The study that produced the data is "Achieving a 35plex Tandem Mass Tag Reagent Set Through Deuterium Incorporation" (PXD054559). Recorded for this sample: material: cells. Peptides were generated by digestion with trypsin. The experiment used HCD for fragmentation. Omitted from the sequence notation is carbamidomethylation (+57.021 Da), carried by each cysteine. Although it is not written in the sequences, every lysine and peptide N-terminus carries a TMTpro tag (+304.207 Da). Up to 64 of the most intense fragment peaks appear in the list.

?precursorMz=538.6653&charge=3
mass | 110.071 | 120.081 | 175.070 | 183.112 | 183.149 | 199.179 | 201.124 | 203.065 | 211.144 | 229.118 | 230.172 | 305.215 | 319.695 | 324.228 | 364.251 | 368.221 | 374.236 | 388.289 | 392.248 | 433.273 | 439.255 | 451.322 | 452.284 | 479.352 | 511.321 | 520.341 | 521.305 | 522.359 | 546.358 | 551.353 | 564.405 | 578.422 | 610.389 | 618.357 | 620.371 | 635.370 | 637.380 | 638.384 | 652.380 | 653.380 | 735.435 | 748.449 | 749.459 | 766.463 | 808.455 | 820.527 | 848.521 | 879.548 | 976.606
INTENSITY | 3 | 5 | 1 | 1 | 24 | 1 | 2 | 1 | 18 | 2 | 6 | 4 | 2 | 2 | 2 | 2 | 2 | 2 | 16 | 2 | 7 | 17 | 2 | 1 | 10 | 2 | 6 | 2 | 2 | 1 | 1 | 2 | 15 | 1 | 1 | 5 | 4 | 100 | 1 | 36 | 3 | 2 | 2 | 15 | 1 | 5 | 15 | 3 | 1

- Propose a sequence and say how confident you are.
  SFVPLLDSK, 0.99

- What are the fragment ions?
  y1 at 451.322, y3 at 653.380, y4 at 766.463, y5 at 879.548, y6 at 976.606, b1 at 392.248, b3 at 638.384, b4 at 735.435, b5 at 848.521, y2-18 at 520.341, y3-18 at 635.370, y4-18 at 748.449, b2-18 at 521.305, b3-18 at 620.371, a1 at 364.251, a2 at 511.321, a3 at 610.389, a5 at 820.527, int. DS-28 at 175.070, int. PL-28 at 183.149, int. LD-28 at 201.124, int. DS at 203.065, int. PL at 211.144, int. LD at 229.118, int. PLL at 324.228, int. PLLD at 439.255, imm(F) at 120.081, cleaved tag at 305.215